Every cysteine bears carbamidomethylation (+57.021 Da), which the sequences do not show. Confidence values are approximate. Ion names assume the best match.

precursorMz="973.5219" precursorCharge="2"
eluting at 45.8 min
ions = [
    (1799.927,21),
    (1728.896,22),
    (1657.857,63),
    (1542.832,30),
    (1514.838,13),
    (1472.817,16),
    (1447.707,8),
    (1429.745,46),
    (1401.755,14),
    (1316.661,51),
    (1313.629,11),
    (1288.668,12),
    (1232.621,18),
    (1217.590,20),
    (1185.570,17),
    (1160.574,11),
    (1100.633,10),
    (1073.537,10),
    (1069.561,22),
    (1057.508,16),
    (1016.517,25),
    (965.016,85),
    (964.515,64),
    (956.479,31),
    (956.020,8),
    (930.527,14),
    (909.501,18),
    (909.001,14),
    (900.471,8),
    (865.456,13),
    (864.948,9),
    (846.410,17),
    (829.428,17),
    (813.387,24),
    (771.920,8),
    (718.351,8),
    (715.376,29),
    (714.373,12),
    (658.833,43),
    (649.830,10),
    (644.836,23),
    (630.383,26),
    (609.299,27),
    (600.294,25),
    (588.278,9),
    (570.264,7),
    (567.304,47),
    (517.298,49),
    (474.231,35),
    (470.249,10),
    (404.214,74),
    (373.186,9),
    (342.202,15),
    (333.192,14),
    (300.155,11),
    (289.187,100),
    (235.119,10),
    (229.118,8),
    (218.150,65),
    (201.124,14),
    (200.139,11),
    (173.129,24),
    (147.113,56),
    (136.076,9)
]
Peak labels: 147.113 is y1 +K; 218.150 is y2 +A; 289.187 is y3 +A; 404.214 is y4 +D; 517.298 is y5 +I; 630.383 is y6 +I; 930.527 is y10; 1100.633 is y12 +GL; 1472.817 is y15 +PFQ; 909.001 is y18^2 +STR; 474.231 is b4; 718.351 is b6 +PF; 846.410 is b7 +Q; 1016.517 is b9 +GL; 1073.537 is b10 +G; 1160.574 is b11 +S; 1217.590 is b12 +G; 609.299 is b12^2; 1316.661 is b13 +V; 658.833 is b13^2; 1429.745 is b14 +I; 715.376 is b14^2; 1542.832 is b15 +I; 771.920 is b15^2; 1657.857 is b16 +D; 829.428 is b16^2; 1728.896 is b17 +A; 864.948 is b17^2; 1799.927 is b18 +A; 900.471 is b18^2; 200.139 is y2-H2O; 201.124 is y2-NH3; 600.294 is b12-H2O^2; 649.830 is b13-H2O^2; 1288.668 is a13; 1401.755 is a14; 1514.838 is a15; 964.515 is precursor-H2O^2; 965.016 is precursor-NH3^2; 229.118 is ID internal; 300.155 is IDA internal; 342.202 is IID internal; 373.186 is PFQ internal; 865.456 is b17^2 isotope; 909.501 is y18^2 isotope
Shortlist:
  ESTRPFQGLGSGVIIDAAK, 0.99
PTMs: none | Calculated monoisotopic mass: 1945.0269 Da | Precursor error: +1.2 ppm | Cleavages seen: 14 of 18 | Organism: Photorhabdus laumondii | Neutral mass: 1945.029 Da | Order taken from the database: S2-R4, P5-F6, G8-L9
Probable second peptide in the scan: TVYSHPQPFQQCSQYINQFPHWK, charge 3, m/z 974.13; its peaks: 333.192 is y2; 470.249 is y3; 567.304 is y4; 588.278 is b5; 714.373 is y5; 813.387 is b7; 956.479 is y7; 1057.508 is b9; 1069.561 is y8; 1185.570 is b10; 1232.621 is y9; 1313.629 is b11; 1447.707 is y11

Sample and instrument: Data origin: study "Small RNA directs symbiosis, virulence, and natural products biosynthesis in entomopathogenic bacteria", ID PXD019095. The specimen is from Photorhabdus laumondii. The proteins had been digested by trypsin. Recorded on Q Exactive.